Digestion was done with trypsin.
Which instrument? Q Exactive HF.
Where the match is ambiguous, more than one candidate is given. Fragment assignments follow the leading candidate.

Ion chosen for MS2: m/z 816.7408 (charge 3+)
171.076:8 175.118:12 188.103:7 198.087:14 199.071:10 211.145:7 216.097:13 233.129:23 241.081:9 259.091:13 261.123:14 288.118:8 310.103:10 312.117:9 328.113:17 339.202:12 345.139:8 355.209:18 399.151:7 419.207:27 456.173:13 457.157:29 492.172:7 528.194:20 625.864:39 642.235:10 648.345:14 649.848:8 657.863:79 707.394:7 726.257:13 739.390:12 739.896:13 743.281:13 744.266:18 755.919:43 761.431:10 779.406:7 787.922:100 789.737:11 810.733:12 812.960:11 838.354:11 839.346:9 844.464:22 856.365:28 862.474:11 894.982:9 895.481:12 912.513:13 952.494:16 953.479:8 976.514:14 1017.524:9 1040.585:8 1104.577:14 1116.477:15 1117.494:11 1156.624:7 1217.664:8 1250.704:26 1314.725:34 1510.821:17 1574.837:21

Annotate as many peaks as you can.
y1 +R = 175.118 | y3 +PM(+15.99) = 419.207 | y5 +TK = 648.345 | y6 +L = 761.431 | y7 +T = 862.474 | y8 +N = 976.514 | y9 +Q = 1104.577 | y10 +L = 1217.664 | y11 +P = 1314.725 | y11^2 = 657.863 | y12^2 +Y = 739.390 | y13 +P = 1574.837 | y13^2 = 787.922 | y14^2 +L = 844.464 | y15^2 +T = 894.982 | y16^2 +D = 952.494 | b2 +QS = 216.097 | b3 +E = 345.139 | y3-CH4SO = 355.209 | y9-CH4SO = 1040.585 | y11-CH4SO^2 = 625.864 | y12-CH4SO^2 = 707.394 | y13-CH4SO^2 = 755.919 | y13-NH3^2 = 779.406 | b2-H2O = 198.087 | b2-NH3 = 199.071 | b3-NH3 = 328.113 | b4-H2O = 456.173 | b4-NH3 = 457.157 | b5-NH3 = 528.194 | b6-H2O = 642.235 | b7-H2O = 743.281 | b7-NH3 = 744.266 | b8-H2O = 856.365 | b10-H2O = 1116.477 | a2 = 188.103 | precursor-H2O^3 = 810.733 | int(LP) = 211.145 | int(PY-CO) = 233.129 | int(EE-H2O) = 241.081 | int(EE) = 259.091 | int(PY) = 261.123 | int(ADT) = 288.118 | int(PLQ) = 339.202 | y12^2 isotope = 739.896 | y15^2 isotope = 895.481

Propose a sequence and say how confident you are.
QSEEADTLPYPLQNTLTKPM(+15.99)R
Confidence: firm, 99%

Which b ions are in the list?
b2 and b3.

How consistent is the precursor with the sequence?
We calculate m/z 816.7407, so the error is +0.1 ppm.

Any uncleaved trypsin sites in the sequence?
No missed cleavages.

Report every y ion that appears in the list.
y1, y3, y5, y6, y7, y8, y9, y10, y11, y12, y13, y14, y15 and y16.